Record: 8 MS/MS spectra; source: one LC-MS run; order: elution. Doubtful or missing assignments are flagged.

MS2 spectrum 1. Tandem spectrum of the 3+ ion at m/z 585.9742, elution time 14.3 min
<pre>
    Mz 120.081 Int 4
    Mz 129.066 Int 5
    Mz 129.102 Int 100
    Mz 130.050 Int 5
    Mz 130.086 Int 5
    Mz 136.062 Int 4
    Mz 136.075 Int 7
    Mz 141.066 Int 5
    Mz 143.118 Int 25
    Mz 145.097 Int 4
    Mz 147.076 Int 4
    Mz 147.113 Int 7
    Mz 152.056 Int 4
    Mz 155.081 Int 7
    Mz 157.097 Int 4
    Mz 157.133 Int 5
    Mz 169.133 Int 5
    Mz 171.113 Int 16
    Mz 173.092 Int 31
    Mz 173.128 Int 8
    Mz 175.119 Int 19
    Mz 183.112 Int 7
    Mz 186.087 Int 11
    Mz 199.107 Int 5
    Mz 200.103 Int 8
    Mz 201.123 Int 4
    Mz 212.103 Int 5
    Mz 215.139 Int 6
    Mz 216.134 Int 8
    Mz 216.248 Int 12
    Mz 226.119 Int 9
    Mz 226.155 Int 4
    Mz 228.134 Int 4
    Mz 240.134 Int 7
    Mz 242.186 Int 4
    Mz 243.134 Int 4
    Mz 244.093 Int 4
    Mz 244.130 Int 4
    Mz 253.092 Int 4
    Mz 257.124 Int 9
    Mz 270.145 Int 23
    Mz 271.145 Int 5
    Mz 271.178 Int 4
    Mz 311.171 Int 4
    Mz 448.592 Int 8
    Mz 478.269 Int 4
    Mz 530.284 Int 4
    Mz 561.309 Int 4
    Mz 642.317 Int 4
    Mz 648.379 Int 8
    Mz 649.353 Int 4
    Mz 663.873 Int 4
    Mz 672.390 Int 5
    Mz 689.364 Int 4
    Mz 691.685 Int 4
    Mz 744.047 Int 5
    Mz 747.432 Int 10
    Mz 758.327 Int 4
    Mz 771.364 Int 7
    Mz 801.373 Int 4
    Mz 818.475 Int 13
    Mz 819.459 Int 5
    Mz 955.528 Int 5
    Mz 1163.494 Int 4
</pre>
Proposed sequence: SKDQGGEVHAVATTSLR 90%
Labelled peaks:
| m/z | ion |
|---|---|
| 175.119 | y1 |
| 747.432 | y7 |
| 818.475 | y8 |
| 955.528 | y9 |
| 478.269 | y9(2+) |
| 649.353 | y13(2+) |
| 216.134 | b2 |
| 801.373 | b8 |
| 271.178 | y2-17 |
| 199.107 | b2-17 |

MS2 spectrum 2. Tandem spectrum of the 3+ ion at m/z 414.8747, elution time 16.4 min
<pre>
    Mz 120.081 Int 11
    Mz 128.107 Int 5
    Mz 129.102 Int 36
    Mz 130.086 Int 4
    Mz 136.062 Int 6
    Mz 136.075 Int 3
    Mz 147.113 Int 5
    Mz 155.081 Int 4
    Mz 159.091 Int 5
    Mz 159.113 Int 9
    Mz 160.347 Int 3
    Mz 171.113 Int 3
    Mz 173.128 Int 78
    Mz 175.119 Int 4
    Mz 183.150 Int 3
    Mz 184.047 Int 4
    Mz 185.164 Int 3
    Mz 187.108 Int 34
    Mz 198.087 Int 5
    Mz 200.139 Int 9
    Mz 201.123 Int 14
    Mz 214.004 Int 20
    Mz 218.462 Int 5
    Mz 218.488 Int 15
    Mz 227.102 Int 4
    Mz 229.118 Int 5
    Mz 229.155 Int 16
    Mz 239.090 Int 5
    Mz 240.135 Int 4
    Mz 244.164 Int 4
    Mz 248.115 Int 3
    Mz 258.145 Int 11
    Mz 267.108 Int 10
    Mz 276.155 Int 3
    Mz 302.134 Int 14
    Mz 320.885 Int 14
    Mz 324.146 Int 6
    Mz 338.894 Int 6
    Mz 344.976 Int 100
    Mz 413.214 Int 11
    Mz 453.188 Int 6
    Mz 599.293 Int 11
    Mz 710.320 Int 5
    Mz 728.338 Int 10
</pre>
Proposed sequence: TVQSVEWHEK 95%
Labelled peaks:
| m/z | ion |
|---|---|
| 147.113 | y1 |
| 276.155 | y2 |
| 413.214 | y3 |
| 599.293 | y4 |
| 728.338 | y5 |
| 201.123 | b2 |
| 129.102 | y1-18 |
| 130.086 | y1-17 |
| 258.145 | y2-18 |
| 710.320 | y5-18 |
| 173.128 | a2 |
| 453.188 | int. EWH |
| 159.091 | W immonium |

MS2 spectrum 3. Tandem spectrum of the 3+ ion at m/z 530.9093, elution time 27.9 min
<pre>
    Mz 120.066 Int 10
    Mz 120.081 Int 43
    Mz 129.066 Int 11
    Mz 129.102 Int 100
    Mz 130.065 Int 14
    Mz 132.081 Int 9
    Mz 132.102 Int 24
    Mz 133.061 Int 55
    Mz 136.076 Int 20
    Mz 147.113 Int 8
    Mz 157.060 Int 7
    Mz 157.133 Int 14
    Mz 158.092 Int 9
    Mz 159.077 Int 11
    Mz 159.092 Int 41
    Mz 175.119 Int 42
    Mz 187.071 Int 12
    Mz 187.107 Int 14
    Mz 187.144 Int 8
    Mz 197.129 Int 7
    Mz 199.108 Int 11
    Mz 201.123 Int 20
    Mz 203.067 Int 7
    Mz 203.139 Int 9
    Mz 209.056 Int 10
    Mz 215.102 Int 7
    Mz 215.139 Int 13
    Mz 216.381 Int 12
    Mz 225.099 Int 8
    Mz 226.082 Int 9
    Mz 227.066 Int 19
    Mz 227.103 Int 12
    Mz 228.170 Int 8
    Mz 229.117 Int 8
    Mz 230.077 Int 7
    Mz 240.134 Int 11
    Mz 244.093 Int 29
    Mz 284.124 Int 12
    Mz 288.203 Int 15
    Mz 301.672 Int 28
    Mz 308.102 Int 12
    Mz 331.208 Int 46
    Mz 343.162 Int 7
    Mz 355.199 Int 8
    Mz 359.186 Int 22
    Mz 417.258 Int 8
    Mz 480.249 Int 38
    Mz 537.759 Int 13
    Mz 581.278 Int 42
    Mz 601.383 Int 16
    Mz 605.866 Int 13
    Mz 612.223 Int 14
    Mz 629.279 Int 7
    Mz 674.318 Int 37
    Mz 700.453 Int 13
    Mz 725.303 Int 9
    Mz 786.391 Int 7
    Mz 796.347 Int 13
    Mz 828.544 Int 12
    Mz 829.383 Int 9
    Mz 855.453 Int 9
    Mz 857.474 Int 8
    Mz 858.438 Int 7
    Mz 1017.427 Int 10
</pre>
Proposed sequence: DQWSDIEDRDGVR 99%
Labelled peaks:
| m/z | ion |
|---|---|
| 175.119 | y1 |
| 331.208 | y3 |
| 301.672 | y5(2+) |
| 359.186 | y6(2+) |
| 480.249 | y8(2+) |
| 537.759 | y9(2+) |
| 581.278 | y10(2+) |
| 674.318 | y11(2+) |
| 244.093 | b2 |
| 158.092 | y1-17 |
| 829.383 | y7-17 |
| 226.082 | b2-18 |
| 227.066 | b2-17 |
| 159.092 | W immonium |

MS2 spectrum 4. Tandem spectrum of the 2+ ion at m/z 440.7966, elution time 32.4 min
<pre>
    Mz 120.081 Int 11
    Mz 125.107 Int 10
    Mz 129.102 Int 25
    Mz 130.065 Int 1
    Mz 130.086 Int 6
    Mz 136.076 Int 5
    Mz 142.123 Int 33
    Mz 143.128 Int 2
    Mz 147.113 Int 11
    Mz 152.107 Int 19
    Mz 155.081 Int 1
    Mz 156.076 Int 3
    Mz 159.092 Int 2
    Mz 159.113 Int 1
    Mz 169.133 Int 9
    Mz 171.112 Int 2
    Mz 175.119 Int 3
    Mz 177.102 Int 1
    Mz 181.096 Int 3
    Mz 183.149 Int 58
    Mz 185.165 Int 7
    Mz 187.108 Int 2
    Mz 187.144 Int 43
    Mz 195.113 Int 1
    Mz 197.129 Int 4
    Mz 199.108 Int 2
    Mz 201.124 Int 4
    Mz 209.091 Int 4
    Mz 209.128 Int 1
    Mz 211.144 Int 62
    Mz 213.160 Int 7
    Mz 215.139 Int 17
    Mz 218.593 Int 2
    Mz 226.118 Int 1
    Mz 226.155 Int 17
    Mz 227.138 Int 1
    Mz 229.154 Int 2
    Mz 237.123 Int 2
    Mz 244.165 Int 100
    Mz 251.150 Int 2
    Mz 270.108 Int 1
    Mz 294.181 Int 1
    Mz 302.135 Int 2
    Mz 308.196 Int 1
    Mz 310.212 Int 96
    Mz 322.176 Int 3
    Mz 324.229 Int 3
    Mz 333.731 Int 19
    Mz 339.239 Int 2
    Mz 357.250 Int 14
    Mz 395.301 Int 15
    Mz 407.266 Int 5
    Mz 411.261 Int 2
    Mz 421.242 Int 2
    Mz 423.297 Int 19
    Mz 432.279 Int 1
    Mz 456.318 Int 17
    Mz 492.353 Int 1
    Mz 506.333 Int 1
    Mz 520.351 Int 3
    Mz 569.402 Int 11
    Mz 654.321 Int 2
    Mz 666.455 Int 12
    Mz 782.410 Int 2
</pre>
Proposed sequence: IVLPTIPK 70%
Labelled peaks:
| m/z | ion |
|---|---|
| 147.113 | y1 |
| 244.165 | y2 |
| 357.250 | y3 |
| 213.160 | b2 |
| 423.297 | b4 |
| 129.102 | y1-18 |
| 130.086 | y1-17 |
| 226.155 | y2-18 |
| 227.138 | y2-17 |
| 339.239 | y3-18 |
| 506.333 | b5-18 |
| 185.165 | a2 |
| 395.301 | a4 |
| 432.279 | precursor-17(2+) |
| 310.212 | int. VLP |
| 411.261 | int. VLPT |

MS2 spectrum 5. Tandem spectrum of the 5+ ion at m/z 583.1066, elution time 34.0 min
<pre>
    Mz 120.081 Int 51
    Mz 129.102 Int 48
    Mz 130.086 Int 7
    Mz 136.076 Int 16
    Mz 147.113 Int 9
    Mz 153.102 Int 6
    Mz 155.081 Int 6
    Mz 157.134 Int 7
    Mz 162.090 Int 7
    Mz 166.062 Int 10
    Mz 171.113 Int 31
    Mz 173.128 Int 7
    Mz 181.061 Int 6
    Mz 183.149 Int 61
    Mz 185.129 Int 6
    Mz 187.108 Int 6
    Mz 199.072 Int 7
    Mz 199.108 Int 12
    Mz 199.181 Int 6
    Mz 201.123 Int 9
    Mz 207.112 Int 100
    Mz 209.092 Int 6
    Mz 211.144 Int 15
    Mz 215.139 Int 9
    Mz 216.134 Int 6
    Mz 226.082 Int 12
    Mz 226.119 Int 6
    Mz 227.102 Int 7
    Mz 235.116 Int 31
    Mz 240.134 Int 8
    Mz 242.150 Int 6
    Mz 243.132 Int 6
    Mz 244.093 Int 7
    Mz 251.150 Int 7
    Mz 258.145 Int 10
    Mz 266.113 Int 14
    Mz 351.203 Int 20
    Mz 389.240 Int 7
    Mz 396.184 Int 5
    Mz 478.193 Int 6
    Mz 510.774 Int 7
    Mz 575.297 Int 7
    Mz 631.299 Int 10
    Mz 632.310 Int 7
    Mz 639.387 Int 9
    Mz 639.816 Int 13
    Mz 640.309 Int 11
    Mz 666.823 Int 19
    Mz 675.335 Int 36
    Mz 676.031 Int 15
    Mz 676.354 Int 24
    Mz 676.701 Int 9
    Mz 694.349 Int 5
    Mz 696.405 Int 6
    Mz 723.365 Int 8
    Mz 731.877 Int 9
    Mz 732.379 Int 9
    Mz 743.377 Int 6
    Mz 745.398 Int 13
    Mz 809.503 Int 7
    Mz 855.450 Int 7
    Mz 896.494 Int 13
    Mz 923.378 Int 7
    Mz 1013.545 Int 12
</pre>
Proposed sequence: SFENPTPIPHFQSKYEIEKHLLEK 85%
Labelled peaks:
| m/z | ion |
|---|---|
| 147.113 | y1 |
| 389.240 | y3 |
| 639.387 | y5 |
| 896.494 | y14(2+) |
| 1013.545 | y16(2+) |
| 676.031 | y16(3+) |
| 478.193 | b4 |
| 129.102 | y1-18 |
| 130.086 | y1-17 |
| 258.145 | y2-18 |
| 207.112 | a2 |
| 120.081 | F immonium |
| 136.076 | Y immonium |

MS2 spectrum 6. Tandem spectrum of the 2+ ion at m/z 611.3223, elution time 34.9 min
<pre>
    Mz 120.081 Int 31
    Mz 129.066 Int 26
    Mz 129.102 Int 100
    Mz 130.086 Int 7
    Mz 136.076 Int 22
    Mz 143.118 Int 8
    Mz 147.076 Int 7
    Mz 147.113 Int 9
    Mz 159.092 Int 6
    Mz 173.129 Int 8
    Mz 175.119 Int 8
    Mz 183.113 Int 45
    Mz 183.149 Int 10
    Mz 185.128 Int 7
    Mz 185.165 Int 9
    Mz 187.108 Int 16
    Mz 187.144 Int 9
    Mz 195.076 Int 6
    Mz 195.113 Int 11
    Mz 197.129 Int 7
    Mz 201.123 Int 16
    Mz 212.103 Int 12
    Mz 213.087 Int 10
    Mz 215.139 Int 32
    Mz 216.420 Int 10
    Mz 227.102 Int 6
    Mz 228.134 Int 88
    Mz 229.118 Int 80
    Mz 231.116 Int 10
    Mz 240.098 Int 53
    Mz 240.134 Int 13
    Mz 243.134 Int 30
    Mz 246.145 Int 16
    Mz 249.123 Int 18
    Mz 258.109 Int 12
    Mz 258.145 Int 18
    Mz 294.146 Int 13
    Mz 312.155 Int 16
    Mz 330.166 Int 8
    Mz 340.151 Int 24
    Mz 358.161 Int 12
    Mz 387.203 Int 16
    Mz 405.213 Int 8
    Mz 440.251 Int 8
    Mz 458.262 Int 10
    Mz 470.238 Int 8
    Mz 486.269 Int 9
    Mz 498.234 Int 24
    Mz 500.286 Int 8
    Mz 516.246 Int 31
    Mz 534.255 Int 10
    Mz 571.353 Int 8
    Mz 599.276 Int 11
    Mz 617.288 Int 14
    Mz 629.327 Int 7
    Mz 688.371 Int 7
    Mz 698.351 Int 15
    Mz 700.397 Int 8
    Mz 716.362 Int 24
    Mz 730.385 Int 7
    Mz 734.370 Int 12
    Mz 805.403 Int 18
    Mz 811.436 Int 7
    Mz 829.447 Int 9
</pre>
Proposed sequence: EFKETVLEQV 80%
Labelled peaks:
| m/z | ion |
|---|---|
| 246.145 | y2 |
| 405.213 | b3 |
| 534.255 | b4 |
| 734.370 | b6 |
| 228.134 | y2-18 |
| 229.118 | y2-17 |
| 358.161 | y3-17 |
| 387.203 | b3-18 |
| 516.246 | b4-18 |
| 617.288 | b5-18 |
| 716.362 | b6-18 |
| 829.447 | b7-18 |
| 249.123 | a2 |
| 312.155 | int. ETV-18 |
| 330.166 | int. ETV |
| 458.262 | int. KETV |
| 120.081 | F immonium |

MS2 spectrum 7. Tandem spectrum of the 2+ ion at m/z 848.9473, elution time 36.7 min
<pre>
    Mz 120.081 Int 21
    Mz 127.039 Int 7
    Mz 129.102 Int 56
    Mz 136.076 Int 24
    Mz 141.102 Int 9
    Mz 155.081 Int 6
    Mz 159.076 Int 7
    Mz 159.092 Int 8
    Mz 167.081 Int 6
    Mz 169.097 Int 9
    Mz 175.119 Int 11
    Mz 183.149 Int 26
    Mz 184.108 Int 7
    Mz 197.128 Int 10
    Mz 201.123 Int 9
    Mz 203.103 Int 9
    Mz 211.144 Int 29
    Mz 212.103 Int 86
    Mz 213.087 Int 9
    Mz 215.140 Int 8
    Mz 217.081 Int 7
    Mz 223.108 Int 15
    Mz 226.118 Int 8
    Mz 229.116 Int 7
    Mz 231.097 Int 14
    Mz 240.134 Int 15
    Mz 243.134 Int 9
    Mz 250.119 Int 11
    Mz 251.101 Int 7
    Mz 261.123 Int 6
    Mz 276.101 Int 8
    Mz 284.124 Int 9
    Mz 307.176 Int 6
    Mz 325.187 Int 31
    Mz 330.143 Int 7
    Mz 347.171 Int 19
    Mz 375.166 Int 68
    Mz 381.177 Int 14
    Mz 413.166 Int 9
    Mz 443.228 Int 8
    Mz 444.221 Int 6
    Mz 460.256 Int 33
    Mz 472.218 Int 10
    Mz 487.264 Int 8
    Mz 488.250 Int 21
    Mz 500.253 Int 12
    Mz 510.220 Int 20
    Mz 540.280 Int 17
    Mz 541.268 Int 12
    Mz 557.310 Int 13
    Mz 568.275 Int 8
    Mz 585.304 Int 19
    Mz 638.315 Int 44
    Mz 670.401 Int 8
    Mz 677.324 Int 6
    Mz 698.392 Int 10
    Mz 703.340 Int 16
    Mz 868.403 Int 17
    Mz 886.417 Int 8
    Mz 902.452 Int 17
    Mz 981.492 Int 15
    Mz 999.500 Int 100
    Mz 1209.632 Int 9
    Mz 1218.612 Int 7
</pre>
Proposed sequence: KAPELSANTSIPPSER 40%
Labelled peaks:
| m/z | ion |
|---|---|
| 175.119 | y1 |
| 488.250 | y4 |
| 585.304 | y5 |
| 698.392 | y6 |
| 999.500 | b10 |
| 500.253 | b10(2+) |
| 1209.632 | b12 |
| 568.275 | y5-17 |
| 981.492 | b10-18 |

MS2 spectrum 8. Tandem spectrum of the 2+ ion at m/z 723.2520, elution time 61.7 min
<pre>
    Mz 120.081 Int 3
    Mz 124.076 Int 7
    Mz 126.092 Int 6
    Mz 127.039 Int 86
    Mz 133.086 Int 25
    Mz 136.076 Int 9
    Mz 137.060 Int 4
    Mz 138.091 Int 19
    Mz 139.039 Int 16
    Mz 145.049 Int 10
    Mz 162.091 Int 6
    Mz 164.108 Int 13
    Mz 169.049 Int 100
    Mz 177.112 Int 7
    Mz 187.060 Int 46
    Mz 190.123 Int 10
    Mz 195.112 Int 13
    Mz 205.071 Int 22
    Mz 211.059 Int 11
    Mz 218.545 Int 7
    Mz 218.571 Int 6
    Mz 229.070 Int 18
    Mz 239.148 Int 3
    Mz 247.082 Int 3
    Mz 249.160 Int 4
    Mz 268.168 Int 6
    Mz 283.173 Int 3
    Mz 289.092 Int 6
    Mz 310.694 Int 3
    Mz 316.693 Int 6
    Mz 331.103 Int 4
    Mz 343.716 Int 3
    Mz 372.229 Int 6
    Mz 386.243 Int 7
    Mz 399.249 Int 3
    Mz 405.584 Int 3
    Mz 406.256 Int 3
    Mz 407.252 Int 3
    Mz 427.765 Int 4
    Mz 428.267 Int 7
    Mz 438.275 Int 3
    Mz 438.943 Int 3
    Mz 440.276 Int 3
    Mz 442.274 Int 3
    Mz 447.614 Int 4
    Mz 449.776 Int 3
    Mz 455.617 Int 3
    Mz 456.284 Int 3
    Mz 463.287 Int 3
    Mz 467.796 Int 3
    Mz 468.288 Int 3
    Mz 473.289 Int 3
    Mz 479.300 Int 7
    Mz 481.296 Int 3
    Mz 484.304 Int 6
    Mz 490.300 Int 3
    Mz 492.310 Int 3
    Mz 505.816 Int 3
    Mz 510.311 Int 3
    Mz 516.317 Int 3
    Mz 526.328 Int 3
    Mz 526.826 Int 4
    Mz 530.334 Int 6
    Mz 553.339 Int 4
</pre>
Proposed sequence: no confident match

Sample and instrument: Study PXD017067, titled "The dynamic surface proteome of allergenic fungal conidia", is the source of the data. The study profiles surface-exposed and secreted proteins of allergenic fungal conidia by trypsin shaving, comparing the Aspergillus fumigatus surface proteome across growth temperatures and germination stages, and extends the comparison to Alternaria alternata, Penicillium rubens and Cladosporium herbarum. Experimental condition: organism: Alternaria alternata; material: resting conidia. Digestion of the proteins employed trypsin. Mass spectrometer: Q Exactive.